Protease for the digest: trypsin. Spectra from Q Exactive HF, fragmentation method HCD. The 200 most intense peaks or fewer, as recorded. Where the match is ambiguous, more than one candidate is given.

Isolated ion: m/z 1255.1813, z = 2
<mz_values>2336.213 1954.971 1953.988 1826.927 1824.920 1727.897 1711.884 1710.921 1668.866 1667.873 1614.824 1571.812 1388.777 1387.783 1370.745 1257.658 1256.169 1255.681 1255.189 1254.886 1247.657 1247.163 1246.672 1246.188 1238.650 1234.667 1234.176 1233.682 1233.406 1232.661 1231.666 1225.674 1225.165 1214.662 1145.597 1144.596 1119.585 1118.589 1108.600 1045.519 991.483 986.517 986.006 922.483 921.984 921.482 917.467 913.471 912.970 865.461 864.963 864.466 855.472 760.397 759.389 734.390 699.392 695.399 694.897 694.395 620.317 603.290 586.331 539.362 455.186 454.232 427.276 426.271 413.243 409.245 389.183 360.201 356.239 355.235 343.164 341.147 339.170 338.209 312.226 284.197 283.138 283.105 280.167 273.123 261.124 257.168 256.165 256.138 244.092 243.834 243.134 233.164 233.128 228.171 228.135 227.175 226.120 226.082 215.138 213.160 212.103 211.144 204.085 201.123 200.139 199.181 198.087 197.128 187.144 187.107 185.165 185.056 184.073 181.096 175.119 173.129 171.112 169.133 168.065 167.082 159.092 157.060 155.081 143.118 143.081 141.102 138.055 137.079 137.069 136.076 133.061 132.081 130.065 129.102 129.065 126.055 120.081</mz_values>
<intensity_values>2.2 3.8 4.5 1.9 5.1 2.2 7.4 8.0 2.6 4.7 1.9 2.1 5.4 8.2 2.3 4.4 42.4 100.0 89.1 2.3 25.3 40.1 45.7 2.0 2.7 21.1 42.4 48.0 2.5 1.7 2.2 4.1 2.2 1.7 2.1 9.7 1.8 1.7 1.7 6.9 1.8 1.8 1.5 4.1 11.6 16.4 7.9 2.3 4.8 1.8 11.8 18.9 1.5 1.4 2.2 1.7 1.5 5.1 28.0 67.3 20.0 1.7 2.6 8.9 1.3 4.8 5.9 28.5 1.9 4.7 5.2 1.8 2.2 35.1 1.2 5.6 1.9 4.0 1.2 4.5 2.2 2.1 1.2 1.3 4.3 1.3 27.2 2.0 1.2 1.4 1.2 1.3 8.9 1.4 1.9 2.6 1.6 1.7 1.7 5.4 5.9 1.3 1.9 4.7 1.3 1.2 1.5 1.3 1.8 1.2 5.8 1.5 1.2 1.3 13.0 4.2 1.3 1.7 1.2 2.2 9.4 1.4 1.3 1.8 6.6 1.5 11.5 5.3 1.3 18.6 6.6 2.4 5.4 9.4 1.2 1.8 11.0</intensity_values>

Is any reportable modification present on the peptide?
Yes. Modification entry: carbamylation on the N-terminus.

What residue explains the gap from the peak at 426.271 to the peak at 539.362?
The separation is 113.091, consistent with leucine or isoleucine (L/I) at residue mass 113.084.

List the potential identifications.
(+43.01)-VIVAIENPQDIIVQSARPYGQR
P(correct): 90%

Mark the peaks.
Y immonium	136.076
Y immonium M+1	137.079
b1	143.081
internal-VA-CO	143.118
internal-VA	171.112
y1	175.119
internal-IV-CO	185.165
internal-II-CO	199.181
internal-VQ-CO	200.139
internal-NP	212.103
internal-IV	213.160
internal-IE-CO	215.138
internal-EN-H2O	226.082
internal-PQ	226.120
internal-II	227.175
internal-VQ	228.135
a2	228.171
internal-PY-CO	233.128
internal-IE	243.134
internal-EN	244.092
b2	256.165
b2 M+1	257.168
internal-PY	261.124
internal-IVA	284.197
internal-ENP	341.147
b3	355.235
b3 M+1	356.239
y3	360.201
b4	426.271
b4 M+1	427.276
internal-IENP	454.232
internal-NPQD	455.186
b5	539.362
y5-NH3	603.290
y5	620.317
y12(2+)	694.395
y12(2+) M+1	694.897
y12(2+) M+2	695.399
y6-NH3	759.389
y6-NH3 M+1	760.397
y15(2+)	864.466
y15(2+) M+1	864.963
y15(2+) M+2	865.461
y16-NH3(2+)	912.970
y16-NH3(2+) M+1	913.471
y8-NH3	917.467
y16(2+)	921.482
y16(2+) M+1	921.984
y16(2+) M+2	922.483
y17(2+)	986.006
y9-NH3	1045.519
y20-H2O(2+)	1118.589
y10-NH3	1144.596
y10-NH3 M+1	1145.597
prec-H2O(2+)	1246.188
prec-NH3(2+)	1246.672
prec-NH3(2+) M+1	1247.163
prec-NH3(2+) M+2	1247.657
prec(2+)	1255.189
prec(2+) M+1	1255.681
y11-NH3	1257.658
y12-NH3	1370.745
y12	1387.783
y12 M+1	1388.777
y16-NH3	1824.920
y17-NH3	1953.988

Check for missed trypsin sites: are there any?
No missed cleavages.

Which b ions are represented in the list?
b1, b2, b3, b4 and b5.

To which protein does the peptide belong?
Small ribosomal subunit protein uS2z (RPSaA, Q08682), residues 68 to 89 (not unique: other genes encoding it, 1).

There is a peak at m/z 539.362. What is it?
The ion b5 accounts for m/z 539.362: the first 5 residues (VIVAI), charge 1+.